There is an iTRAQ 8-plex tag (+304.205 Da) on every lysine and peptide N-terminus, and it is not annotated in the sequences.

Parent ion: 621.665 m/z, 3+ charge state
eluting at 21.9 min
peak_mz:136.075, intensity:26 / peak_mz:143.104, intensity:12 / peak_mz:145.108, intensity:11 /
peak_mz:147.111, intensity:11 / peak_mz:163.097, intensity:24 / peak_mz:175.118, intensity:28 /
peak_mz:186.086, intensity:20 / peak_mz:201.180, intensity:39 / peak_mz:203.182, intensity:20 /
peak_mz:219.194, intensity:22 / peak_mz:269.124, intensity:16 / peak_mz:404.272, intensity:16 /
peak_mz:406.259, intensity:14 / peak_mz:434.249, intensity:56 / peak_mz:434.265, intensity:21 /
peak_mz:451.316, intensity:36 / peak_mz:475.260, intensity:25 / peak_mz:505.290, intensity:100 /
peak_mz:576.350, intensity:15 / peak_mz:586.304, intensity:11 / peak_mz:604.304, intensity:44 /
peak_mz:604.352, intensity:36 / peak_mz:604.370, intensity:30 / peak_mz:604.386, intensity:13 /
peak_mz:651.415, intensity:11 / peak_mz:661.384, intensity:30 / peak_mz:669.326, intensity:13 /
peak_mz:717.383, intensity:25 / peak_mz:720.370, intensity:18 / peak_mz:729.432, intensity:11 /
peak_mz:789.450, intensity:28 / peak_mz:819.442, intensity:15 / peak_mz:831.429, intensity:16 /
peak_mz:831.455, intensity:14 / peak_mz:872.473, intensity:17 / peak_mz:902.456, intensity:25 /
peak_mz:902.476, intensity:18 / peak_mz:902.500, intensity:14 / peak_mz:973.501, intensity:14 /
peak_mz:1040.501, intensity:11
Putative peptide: EAVGQTAANIEQATR 99%
Mods: only the fixed ones
Chemical formula: C70[13C]7H131N24[15N]O28
Calculated mass: 1861.9801 Da
Matched intensity: 52%
Protein match: Large ribosomal subunit protein uL6 (rpl6, A0A097QTF7)
Measured neutral mass: 1861.973 Da
Annotated peaks: y1+ at 175.118; y4+ at 475.260; y5+ at 604.304; y6+ at 717.383; y7+ at 831.429; y8+ at 902.476; y9+ at 973.501; b1+ at 434.249; b2+ at 505.290; b3+ at 604.352; b4+ at 661.384; b5+ at 789.450; y5-H2O+ at 586.304; b6-H2O+ at 872.473; a1+ at 406.259; GQ internal at 186.086

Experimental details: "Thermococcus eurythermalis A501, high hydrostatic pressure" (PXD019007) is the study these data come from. Organism(s): Thermococcus eurythermalis. Enzyme used for proteolysis: trypsin. Mass spectrometer used: TripleTOF 5600.